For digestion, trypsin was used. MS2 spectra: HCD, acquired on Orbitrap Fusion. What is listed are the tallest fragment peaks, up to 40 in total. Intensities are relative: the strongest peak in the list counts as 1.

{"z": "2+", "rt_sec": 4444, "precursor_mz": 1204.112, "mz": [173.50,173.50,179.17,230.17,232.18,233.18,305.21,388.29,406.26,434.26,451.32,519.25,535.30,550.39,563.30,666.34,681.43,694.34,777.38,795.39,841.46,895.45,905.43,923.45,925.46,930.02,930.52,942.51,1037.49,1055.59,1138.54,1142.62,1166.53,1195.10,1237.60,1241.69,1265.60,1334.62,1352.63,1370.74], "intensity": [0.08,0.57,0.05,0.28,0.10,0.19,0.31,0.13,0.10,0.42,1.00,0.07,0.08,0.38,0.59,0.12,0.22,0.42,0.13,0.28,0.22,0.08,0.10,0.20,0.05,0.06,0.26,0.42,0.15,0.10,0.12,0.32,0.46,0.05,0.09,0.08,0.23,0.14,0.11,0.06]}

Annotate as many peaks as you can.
{"y1+": 451.32, "y2+": 550.39, "y3+": 681.43, "y4+": 841.46, "y5+": 942.51, "y6+": 1055.59, "y7+": 1142.62, "y8+": 1241.69, "y9+": 1370.74, "b1+": 434.26, "b2+": 563.30, "b3+": 694.34, "b4+": 795.39, "b5+": 923.45, "b6+": 1037.49, "b7+": 1166.53, "b8+": 1265.60, "b9+": 1352.63, "b4-H2O+": 777.38, "b5-H2O+": 905.43, "b9-H2O+": 1334.62, "a1+": 406.26, "a2+": 535.30, "a3+": 666.34, "a5+": 895.45, "a7+": 1138.54, "a8+": 1237.60, "precursor-H2O++": 1195.10, "whole tag": 305.21}

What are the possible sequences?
{"(tmtpro)-EEMTQNEVSITC(cam)MVK(tmtpro)": "99%"}